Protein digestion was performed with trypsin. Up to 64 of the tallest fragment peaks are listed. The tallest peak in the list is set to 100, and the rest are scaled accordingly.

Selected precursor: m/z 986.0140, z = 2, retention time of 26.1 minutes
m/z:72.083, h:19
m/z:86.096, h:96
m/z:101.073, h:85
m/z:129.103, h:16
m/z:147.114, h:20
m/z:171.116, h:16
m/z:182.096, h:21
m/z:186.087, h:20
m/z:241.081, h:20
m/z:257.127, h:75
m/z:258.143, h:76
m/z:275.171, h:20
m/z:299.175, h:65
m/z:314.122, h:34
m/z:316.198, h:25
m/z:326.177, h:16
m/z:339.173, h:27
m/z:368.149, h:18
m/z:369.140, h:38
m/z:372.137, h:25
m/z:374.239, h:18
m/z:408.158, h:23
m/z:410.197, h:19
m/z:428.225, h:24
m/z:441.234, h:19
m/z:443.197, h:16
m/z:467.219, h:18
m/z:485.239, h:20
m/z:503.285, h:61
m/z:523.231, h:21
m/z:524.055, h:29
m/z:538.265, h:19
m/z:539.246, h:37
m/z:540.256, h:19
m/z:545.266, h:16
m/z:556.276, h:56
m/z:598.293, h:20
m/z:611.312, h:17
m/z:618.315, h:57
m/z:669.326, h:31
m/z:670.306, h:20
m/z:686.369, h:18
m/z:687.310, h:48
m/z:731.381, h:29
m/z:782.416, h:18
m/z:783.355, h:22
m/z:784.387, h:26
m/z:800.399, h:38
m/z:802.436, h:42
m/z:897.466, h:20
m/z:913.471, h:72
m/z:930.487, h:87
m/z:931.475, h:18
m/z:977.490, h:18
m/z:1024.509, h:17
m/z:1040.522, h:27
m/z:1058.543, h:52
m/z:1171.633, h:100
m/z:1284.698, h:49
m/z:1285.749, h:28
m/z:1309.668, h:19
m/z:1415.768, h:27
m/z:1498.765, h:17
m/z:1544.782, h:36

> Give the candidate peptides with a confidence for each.
LGQQEMILQQALDEVQK (confident, 99%)

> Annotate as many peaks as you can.
y(1) 147.114
y(2) 275.171
y(3) 374.239
y(4) 503.285
y(5) 618.315
y(6) 731.381
y(7) 802.436
y(8) 930.487
y(9) 1058.543
y(10) 1171.633
y(11) 1284.698
y(12) 1415.768
y(13) 1544.782
b(2) 171.116
b(3) 299.175
b(5) 556.276
b(6) 687.310
b(7) 800.399
b(8) 913.471
y(1)-18 129.103
y(2)-17 258.143
y(9)-18 1040.522
b(4)-17 410.197
b(5)-18 538.265
b(5)-17 539.246
b(6)-18 669.326
b(6)-17 670.306
b(7)-18 782.416
b(7)-17 783.355
b(9)-17 1024.509
prec-17^2 977.490
internal-GQ 186.087
internal-QQ 257.127
V immonium 72.083
L/I immonium 86.096
Q immonium 101.073
b(5)-17 isotope 540.256
y(8) isotope 931.475